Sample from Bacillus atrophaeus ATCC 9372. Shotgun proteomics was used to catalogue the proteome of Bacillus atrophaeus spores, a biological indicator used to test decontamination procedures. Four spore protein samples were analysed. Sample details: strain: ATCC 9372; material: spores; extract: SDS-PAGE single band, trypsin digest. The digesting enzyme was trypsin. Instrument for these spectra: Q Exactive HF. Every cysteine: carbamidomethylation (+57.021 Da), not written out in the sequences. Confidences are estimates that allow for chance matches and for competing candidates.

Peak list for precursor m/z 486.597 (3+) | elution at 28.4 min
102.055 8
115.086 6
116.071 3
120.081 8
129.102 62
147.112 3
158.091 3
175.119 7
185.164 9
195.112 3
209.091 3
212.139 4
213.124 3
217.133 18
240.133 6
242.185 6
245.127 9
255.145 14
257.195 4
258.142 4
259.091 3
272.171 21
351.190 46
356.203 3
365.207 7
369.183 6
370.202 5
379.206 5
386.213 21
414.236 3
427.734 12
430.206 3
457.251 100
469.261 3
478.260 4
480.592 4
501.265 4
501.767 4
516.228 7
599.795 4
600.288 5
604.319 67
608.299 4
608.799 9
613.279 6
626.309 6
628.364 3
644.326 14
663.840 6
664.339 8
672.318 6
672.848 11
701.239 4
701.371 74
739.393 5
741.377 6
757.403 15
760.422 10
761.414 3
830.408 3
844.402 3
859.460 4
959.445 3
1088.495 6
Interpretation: LKKEEEPFANPR
Chance of being right: 99%
Modified residues: none
Formula: C65H104N18O20
Calculated mass: 1456.7674 Da
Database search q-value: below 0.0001
Species: Bacillus atrophaeus
Neutral mass: 1456.769 Da
Matched peaks:
ion	m/z
y4	457.25
y6	701.37
y5	604.32
y6(2+)	351.19
y3	386.21
y2	272.17
internal PF-CO	217.13
b6	757.40
y2-NH3	255.15
b7(2+)	427.73
y11(2+)	672.85
y10(2+)	608.80
internal PF	245.13
y11-NH3(2+)	664.34
F immonium	120.08
E immonium	102.06
internal KEEE	516.23
y1	175.12
internal KE-H2O	240.13
y3-NH3	369.18
y11-H2O(2+)	663.84
b2	242.19
y9	1088.50
b6(2+)	379.21
b6-H2O(2+)	370.20
y10-NH3(2+)	600.29
b6-H2O	739.39
internal KK	257.20
b8(2+) M+1	501.77
y10-H2O(2+)	599.80
b8(2+)	501.27
prec-H2O(3+)	480.59
internal KE	258.14
internal EE	259.09
y1-NH3	158.09
y7	830.41
internal PFAN	430.21
b5	628.36
y8	959.45